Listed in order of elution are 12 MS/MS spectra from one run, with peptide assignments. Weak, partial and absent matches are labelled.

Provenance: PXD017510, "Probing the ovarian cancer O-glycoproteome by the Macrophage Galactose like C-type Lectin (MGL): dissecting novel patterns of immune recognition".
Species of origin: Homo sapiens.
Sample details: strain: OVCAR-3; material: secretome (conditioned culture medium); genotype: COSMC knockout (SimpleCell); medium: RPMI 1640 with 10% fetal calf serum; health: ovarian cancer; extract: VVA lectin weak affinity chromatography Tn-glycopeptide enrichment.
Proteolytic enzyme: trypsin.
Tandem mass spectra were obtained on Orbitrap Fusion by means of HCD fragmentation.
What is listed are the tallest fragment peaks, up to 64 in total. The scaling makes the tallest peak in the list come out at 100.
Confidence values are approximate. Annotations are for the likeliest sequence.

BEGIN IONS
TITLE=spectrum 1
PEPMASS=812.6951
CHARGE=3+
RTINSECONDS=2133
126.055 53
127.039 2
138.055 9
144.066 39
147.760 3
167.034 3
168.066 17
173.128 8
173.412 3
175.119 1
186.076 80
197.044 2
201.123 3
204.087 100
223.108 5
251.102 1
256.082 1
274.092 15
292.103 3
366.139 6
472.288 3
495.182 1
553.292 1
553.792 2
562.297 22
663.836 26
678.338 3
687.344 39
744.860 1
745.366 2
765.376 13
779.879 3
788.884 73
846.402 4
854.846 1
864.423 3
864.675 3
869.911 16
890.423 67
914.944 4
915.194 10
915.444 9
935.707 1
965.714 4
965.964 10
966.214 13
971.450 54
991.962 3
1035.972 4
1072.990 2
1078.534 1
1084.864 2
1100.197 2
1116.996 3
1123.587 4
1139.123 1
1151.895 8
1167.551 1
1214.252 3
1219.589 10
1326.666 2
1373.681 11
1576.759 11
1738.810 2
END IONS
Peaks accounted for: none
Proposed peptide: none found

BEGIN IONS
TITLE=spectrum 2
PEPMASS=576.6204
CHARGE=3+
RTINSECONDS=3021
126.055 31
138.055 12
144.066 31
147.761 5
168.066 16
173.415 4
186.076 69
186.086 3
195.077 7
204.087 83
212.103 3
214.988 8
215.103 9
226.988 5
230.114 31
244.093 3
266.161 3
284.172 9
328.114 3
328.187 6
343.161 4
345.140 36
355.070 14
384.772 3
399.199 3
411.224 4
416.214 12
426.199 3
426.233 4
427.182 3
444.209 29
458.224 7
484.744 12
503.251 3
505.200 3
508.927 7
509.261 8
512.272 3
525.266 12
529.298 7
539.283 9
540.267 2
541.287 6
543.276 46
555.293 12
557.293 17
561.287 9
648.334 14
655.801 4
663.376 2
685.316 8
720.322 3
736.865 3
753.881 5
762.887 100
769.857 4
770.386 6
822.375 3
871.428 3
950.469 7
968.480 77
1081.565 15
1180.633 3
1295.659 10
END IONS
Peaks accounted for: 284.17 is y2+ | 399.20 is y3+ | 555.29 is y5+ | 770.39 is y7+ | 871.43 is y8+ | 968.48 is y9+ | 484.74 is y9++ | 1081.57 is y10+ | 541.29 is y10++ | 1180.63 is y11+ | 1295.66 is y12+ | 648.33 is y12++ | 230.11 is b2+ | 345.14 is b3+ | 444.21 is b4+ | 557.29 is b5+ | 266.16 is y2-H2O+ | 950.47 is y9-H2O+ | 212.10 is b2-H2O+ | 328.11 is b3-NH3+ | 426.20 is b4-H2O+ | 427.18 is b4-NH3+ | 539.28 is b5-H2O+ | 540.27 is b5-NH3+ | 416.21 is a4+ | 529.30 is a5+ | 138.06 is HexNAc fragment oxonium | 144.07 is HexNAc fragment oxonium | 168.07 is HexNAc-2H2O oxonium | 186.08 is HexNAc-H2O oxonium | 204.09 is HexNAc oxonium | 508.93 is Y0+++ | 762.89 is Y0++ | 186.09 is int QG | 215.10 is int DV | 244.09 is int QD | 328.19 is int DVL | 343.16 is int QDV | 509.26 is Y0+++ isotope
Proposed peptide: TQDVLPTSQGVDHK and O-linked sugar of composition HexNAc1 (+203.079 Da), position not fixed by the fragments (strong, 90%)

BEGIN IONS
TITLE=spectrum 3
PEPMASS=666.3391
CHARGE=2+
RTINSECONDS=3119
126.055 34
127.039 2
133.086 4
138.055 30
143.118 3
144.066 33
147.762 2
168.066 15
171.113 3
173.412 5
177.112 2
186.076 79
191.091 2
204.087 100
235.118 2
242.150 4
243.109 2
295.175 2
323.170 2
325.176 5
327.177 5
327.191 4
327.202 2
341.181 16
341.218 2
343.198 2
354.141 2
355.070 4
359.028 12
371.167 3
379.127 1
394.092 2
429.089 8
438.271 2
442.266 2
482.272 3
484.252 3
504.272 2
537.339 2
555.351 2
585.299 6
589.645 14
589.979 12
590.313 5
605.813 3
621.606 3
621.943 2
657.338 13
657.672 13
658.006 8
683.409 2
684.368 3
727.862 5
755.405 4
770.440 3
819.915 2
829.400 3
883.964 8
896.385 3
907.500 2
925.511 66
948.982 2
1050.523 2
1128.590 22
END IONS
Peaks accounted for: 243.11 is y2+ | 371.17 is y3+ | 484.25 is y4+ | 585.30 is y5+ | 684.37 is y6+ | 755.41 is y7+ | 171.11 is b2+ | 242.15 is b3+ | 341.22 is b4+ | 442.27 is b5+ | 555.35 is b6+ | 683.41 is b7+ | 770.44 is b8+ | 354.14 is y3-NH3+ | 537.34 is b6-H2O+ | 143.12 is a2+ | 138.06 is HexNAc fragment oxonium | 144.07 is HexNAc fragment oxonium | 168.07 is HexNAc-2H2O oxonium | 186.08 is HexNAc-H2O oxonium | 204.09 is HexNAc oxonium | 925.51 is Y0+ | 1128.59 is Y1+ | 343.20 is int TLQ
Proposed peptide: AVAVTLQSH with O-linked sugar of composition HexNAc2 (+406.159 Da) (unlocalised) (strong, 90%)

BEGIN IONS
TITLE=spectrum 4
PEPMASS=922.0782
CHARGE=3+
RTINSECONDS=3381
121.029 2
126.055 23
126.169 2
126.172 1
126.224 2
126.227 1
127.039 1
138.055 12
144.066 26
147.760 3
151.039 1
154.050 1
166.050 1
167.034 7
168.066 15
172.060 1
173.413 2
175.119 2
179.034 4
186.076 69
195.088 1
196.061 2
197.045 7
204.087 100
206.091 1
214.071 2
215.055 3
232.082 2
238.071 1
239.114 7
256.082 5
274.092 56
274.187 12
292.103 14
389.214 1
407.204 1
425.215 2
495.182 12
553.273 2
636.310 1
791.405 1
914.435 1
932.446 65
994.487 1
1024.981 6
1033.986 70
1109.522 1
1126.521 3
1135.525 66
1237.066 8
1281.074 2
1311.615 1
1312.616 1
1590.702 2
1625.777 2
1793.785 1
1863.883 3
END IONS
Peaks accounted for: 175.12 is y1+ | 274.19 is y2+ | 389.21 is y3+ | 791.41 is y7+ | 1109.52 is y11+ | 1311.62 is y13+ | 1625.78 is y16+ | 239.11 is b2+ | 425.22 is b4+ | 553.27 is b5+ | 1590.70 is b16+ | 407.20 is b4-H2O+ | 636.31 is b6-H2O+ | 138.06 is HexNAc fragment oxonium | 144.07 is HexNAc fragment oxonium | 168.07 is HexNAc-2H2O oxonium | 186.08 is HexNAc-H2O oxonium | 204.09 is HexNAc oxonium | 274.09 is NeuAc-H2O oxonium | 292.10 is NeuAc oxonium | 932.45 is Y0++ | 1033.99 is Y1++ | 1863.88 is Y0+ | 1312.62 is y13+ isotope
Proposed peptide: HTSVQTTSSGSGPFTDVR, carrying O-linked sugar of composition HexNAc3NeuAc1 (+900.334 Da) at an undetermined site (strong, 90%)

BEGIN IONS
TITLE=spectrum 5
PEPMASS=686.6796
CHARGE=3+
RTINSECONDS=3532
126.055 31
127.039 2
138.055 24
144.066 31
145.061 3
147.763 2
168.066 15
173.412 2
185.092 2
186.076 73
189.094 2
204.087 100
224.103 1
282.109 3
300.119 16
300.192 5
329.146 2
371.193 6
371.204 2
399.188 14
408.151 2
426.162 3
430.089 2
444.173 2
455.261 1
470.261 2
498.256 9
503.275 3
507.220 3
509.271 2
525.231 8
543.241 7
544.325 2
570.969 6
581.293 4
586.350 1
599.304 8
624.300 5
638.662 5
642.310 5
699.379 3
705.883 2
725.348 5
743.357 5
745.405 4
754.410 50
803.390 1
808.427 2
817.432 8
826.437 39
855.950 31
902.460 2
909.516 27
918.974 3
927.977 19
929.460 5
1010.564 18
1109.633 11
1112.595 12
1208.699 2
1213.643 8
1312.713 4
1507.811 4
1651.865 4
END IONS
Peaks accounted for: 371.20 is y3+ | 699.38 is y6+ | 909.52 is y8+ | 455.26 is y8++ | 1010.56 is y9+ | 1109.63 is y10+ | 1208.70 is y11+ | 705.88 is y13++ | 1507.81 is y14+ | 754.41 is y14++ | 503.28 is y14+++ | 145.06 is b2+ | 329.15 is b4+ | 444.17 is b5+ | 543.24 is b6+ | 642.31 is b7+ | 743.36 is b8+ | 745.41 is y14-H2O++ | 224.10 is b3-H2O+ | 426.16 is b5-H2O+ | 525.23 is b6-H2O+ | 624.30 is b7-H2O+ | 725.35 is b8-H2O+ | 138.06 is HexNAc fragment oxonium | 144.07 is HexNAc fragment oxonium | 168.07 is HexNAc-2H2O oxonium | 186.08 is HexNAc-H2O oxonium | 204.09 is HexNAc oxonium | 826.44 is Y0++ | 927.98 is Y1++ | 1651.87 is Y0+ | 185.09 is int SP | 282.11 is int PSD-H2O | 300.12 is int PSD | 300.19 is int VVT | 399.19 is int PSDV | 498.26 is int PSDVV | 599.30 is int PSDVVT
Proposed peptide: GSPSDVVTPIVTQHSK plus O-linked sugar of composition HexNAc2 (+406.159 Da), site not determined (strong, 90%)

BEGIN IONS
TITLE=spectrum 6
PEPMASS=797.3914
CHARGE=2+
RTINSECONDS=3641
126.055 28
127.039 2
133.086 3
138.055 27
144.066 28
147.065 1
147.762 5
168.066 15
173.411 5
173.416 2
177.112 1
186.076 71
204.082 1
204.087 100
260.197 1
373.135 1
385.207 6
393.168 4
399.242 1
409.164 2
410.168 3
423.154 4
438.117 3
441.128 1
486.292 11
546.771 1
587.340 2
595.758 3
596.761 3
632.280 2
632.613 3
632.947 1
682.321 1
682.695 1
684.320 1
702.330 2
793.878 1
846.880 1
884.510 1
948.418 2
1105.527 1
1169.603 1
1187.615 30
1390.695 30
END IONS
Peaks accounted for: 260.20 is y2+ | 486.29 is y4+ | 587.34 is y5+ | 399.24 is y7++ | 884.51 is y8+ | 702.33 is b7+ | 373.14 is b4-H2O+ | 684.32 is b7-H2O+ | 138.06 is HexNAc fragment oxonium | 144.07 is HexNAc fragment oxonium | 168.07 is HexNAc-2H2O oxonium | 186.08 is HexNAc-H2O oxonium | 204.09 is HexNAc oxonium | 1187.62 is Y0+ | 1390.70 is Y1+
Proposed peptide: DSTSPLTPELK, carrying O-linked sugar of composition HexNAc2 (+406.159 Da) at an undetermined site (strong, 90%)

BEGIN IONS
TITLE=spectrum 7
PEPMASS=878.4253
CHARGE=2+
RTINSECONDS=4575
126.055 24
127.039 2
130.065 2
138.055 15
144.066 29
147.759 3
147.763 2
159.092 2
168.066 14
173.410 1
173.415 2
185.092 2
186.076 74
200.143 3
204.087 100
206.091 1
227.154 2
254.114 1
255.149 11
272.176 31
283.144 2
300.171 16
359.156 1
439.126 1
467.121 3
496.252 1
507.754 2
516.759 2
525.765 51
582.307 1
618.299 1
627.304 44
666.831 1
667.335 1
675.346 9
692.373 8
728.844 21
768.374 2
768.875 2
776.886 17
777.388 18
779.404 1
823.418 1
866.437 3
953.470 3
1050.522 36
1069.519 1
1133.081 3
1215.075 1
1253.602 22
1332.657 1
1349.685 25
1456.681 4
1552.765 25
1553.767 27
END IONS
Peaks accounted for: 496.25 is y4+ | 692.37 is y6+ | 779.40 is y7+ | 866.44 is y8+ | 953.47 is y9+ | 1050.52 is y10+ | 525.77 is y10++ | 582.31 is y11++ | 300.17 is b2+ | 675.35 is y6-NH3+ | 516.76 is y10-H2O++ | 272.18 is a2+ | 138.06 is HexNAc fragment oxonium | 144.07 is HexNAc fragment oxonium | 168.07 is HexNAc-2H2O oxonium | 186.08 is HexNAc-H2O oxonium | 204.09 is HexNAc oxonium | 776.89 is Y1++ | 1349.69 is Y0+ | 1552.77 is Y1+ | 185.09 is int PS | 359.16 is int PSSS | 159.09 is immonium W | 777.39 is Y1++ isotope | 1553.77 is Y1+ isotope
Proposed peptide: WLPSSSPVTGYR with O-linked sugar of composition HexNAc2 (+406.159 Da); the site is not settled (strong, 90%)

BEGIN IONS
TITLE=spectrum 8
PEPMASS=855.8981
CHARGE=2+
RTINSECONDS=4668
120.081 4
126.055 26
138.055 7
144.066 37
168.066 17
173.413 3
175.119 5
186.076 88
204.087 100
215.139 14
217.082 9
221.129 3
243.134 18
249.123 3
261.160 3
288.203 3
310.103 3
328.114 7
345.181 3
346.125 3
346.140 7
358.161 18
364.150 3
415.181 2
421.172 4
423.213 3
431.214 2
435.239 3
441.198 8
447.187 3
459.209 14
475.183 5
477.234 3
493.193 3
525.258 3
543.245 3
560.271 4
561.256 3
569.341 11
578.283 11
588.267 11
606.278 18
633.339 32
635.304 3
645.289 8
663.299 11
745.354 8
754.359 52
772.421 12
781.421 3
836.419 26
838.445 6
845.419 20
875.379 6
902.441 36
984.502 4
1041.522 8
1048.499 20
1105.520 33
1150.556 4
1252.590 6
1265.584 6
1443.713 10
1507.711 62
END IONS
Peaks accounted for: 175.12 is y1+ | 288.20 is y2+ | 435.24 is y3+ | 633.34 is y5+ | 845.42 is y7+ | 423.21 is y7++ | 902.44 is y8+ | 525.26 is y9++ | 1150.56 is y10+ | 1265.58 is y11+ | 243.13 is b2+ | 358.16 is b3+ | 459.21 is b4+ | 606.28 is b5+ | 663.30 is b6+ | 875.38 is b8+ | 569.34 is y5-CH4SO+ | 781.42 is y7-CH4SO+ | 838.45 is y8-CH4SO+ | 441.20 is b4-H2O+ | 588.27 is b5-H2O+ | 645.29 is b6-H2O+ | 215.14 is a2+ | 431.21 is a4+ | 578.28 is a5+ | 635.30 is a6+ | 138.06 is HexNAc fragment oxonium | 144.07 is HexNAc fragment oxonium | 168.07 is HexNAc-2H2O oxonium | 186.08 is HexNAc-H2O oxonium | 204.09 is HexNAc oxonium | 754.36 is Y0++ | 1507.71 is Y0+ | 217.08 is int DT | 221.13 is int TF-CO | 249.12 is int TF | 328.11 is int EDT-H2O | 346.13 is int EDT | 346.14 is int DTF-H2O | 364.15 is int DTF | 421.17 is int DTFG | 493.19 is int EDTF | 120.08 is immonium F
Proposed peptide: LEDTFGPDPTM[Oxidation]IR, carrying O-linked sugar of composition HexNAc1 (+203.079 Da) at an undetermined site (strong, 90%)

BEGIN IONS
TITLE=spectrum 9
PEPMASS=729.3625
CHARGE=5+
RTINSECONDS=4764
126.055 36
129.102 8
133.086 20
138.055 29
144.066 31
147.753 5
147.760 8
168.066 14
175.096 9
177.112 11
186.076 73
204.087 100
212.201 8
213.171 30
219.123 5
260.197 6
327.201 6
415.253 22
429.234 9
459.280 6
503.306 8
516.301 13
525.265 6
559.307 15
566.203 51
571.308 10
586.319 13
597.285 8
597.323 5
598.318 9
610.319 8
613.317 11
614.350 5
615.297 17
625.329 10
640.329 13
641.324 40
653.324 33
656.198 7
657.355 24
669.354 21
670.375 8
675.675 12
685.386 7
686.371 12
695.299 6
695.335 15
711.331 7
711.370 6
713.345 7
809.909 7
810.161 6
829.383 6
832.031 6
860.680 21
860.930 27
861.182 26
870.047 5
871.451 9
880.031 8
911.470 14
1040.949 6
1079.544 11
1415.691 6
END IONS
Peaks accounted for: none
Proposed peptide: unidentified

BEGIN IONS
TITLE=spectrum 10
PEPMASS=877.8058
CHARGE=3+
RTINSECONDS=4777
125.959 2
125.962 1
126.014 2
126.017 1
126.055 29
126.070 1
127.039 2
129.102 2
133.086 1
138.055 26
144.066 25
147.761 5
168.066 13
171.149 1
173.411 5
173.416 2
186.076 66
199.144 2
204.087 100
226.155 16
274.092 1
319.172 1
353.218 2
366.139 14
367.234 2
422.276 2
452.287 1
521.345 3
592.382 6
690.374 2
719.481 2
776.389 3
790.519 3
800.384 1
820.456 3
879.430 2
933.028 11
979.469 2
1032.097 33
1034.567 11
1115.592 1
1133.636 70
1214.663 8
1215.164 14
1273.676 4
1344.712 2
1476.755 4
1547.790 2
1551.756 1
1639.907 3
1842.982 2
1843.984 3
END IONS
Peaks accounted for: none
Proposed peptide: no reliable match

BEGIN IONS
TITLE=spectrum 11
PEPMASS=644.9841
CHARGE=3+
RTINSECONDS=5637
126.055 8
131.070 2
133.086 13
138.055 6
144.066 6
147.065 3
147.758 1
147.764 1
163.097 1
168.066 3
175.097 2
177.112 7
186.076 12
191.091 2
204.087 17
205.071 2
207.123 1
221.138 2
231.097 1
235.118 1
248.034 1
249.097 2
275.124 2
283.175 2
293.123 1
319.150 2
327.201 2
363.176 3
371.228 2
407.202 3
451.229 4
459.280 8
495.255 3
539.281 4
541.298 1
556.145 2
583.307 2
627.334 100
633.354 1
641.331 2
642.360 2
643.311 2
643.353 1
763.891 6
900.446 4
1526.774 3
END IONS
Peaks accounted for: none
Proposed peptide: unidentified

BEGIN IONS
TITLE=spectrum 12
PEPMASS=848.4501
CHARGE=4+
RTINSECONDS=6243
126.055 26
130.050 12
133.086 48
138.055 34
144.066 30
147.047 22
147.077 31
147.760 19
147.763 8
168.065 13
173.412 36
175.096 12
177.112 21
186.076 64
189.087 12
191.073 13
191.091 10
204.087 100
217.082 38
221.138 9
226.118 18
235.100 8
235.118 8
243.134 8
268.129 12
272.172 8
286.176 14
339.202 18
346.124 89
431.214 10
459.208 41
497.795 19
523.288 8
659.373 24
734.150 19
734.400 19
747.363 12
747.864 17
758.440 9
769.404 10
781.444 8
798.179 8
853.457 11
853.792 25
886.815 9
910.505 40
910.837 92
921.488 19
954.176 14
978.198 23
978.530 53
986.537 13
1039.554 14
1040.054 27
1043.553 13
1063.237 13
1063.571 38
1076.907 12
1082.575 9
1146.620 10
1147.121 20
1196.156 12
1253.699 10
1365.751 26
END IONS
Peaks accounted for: none
Proposed peptide: no reliable match